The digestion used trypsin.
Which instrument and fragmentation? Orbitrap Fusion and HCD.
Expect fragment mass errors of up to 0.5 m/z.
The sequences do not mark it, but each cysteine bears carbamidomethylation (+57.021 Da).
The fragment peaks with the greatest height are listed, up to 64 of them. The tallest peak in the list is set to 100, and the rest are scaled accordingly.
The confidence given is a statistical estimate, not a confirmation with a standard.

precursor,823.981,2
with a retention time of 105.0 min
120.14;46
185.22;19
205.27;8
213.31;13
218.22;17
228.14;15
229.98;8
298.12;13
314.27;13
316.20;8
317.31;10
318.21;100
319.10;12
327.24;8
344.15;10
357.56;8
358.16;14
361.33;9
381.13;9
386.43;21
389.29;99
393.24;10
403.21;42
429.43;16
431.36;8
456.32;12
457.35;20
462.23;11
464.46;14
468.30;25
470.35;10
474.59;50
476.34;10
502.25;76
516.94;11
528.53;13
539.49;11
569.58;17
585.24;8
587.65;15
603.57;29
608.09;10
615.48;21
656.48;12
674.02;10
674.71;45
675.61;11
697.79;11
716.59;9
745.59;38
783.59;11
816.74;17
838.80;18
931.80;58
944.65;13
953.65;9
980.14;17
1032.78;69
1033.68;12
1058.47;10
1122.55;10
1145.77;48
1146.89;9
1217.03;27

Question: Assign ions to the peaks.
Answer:
218.22 → y2 +AK
317.31 → y3 +V
464.46 → y4 +F
674.71 → y6 +PL
745.59 → y7 +A
816.74 → y8 +A
931.80 → y9 +D
1032.78 → y10 +T
516.94 → y10²⁺
1145.77 → y11 +L
1217.03 → y12 +A
318.21 → b3 +LGF
431.36 → b4 +I
502.25 → b5 +A
615.48 → b6 +L
716.59 → b7 +T
587.65 → a6
656.48 → y6-H2O or y13-H2O²⁺
120.14 → imm(F)
675.61 → y6 13C
1033.68 → y10 13C
1146.89 → y11 13C

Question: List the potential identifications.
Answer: LGFIALTDAAPLFVAK (99%)

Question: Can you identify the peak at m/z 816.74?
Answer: m/z 816.74 corresponds to y8, i.e. the last 8 residues (AAPLFVAK), charge 1+.

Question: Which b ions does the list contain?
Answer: b3, b4, b5, b6 and b7.

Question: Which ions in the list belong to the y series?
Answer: y2, y3, y4, y6, y7, y8, y9, y10, y11 and y12.